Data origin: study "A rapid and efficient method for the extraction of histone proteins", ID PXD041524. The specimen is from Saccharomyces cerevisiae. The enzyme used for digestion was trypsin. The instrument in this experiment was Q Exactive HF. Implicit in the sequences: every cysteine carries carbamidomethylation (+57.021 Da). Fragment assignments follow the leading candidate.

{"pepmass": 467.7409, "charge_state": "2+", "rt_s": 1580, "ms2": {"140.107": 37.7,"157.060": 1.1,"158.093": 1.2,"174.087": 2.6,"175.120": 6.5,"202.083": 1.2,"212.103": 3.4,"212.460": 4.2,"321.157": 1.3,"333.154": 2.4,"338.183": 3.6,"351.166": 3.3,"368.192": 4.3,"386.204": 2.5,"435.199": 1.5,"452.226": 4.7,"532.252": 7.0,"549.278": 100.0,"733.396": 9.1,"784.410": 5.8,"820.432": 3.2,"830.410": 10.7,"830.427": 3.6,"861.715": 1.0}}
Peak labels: {"y_1-NH3+": 158.093, "a_2+": 174.087, "y_1+": 175.120, "b_2+": 202.083, "internal PN": 212.103, "y_2-NH3+": 321.157, "y_2+": 338.183, "b_3-H2O+": 368.192, "b_3+": 386.204, "y_3-NH3+": 435.199, "y_3+": 452.226, "y_4-NH3+": 532.252, "y_4+": 549.278, "y_5+": 733.396, "y_6+": 820.432}
Possible sequences:
1. NSK(prop)PNYR - 90%
Mods: propionylation on K3 | Explained intensity: 69% | Bond coverage: 6 of 6 | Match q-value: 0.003 | Precursor neutral mass: 933.467 Da | Order taken from the database: none